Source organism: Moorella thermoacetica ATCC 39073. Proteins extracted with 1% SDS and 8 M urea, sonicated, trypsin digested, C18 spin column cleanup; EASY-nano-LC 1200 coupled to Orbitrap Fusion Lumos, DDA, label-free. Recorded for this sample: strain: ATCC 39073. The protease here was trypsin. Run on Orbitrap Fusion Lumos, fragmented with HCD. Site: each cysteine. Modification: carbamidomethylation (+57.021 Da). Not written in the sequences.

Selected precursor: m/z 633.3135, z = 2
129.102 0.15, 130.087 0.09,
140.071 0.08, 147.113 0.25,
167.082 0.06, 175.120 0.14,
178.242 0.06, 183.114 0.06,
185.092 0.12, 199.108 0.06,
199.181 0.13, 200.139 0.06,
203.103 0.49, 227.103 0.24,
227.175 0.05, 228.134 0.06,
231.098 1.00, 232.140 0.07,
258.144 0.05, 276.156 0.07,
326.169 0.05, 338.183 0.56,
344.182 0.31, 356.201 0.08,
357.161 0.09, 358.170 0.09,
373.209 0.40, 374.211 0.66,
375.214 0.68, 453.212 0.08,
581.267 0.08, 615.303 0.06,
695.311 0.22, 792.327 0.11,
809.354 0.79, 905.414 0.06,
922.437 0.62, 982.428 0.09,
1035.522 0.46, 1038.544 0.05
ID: TELLNNQDYR - firm, 99%
Chemical formula: C53H84N16O20
Monoisotopic mass: 1264.6048 Da
Precursor error: +6.1 ppm
Share of listed intensity explained: 59%
Order not fixed by the main ion series: T1-E2
What each peak is:
129.102 0.15 [?], 130.087 0.09 [?],
140.071 0.08 [?], 147.113 0.25 [?],
167.082 0.06 [?], 175.120 0.14 [y1],
178.242 0.06 [?], 183.114 0.06 [?],
185.092 0.12 [?], 199.108 0.06 [?],
199.181 0.13 [int(LL-CO)], 200.139 0.06 [int(LN-CO)],
203.103 0.49 [a2], 227.103 0.24 [?],
227.175 0.05 [int(LL)], 228.134 0.06 [int(LN)],
231.098 1.00 [b2], 232.140 0.07 [?],
258.144 0.05 [?], 276.156 0.07 [?],
326.169 0.05 [b3-H2O], 338.183 0.56 [y2],
344.182 0.31 [b3], 356.201 0.08 [?],
357.161 0.09 [?], 358.170 0.09 [?],
373.209 0.40 [?], 374.211 0.66 [?],
375.214 0.68 [?], 453.212 0.08 [y3],
581.267 0.08 [y4], 615.303 0.06 [?],
695.311 0.22 [y5], 792.327 0.11 [y6-NH3],
809.354 0.79 [y6], 905.414 0.06 [y7-NH3],
922.437 0.62 [y7], 982.428 0.09 [?],
1035.522 0.46 [y8], 1038.544 0.05 [?]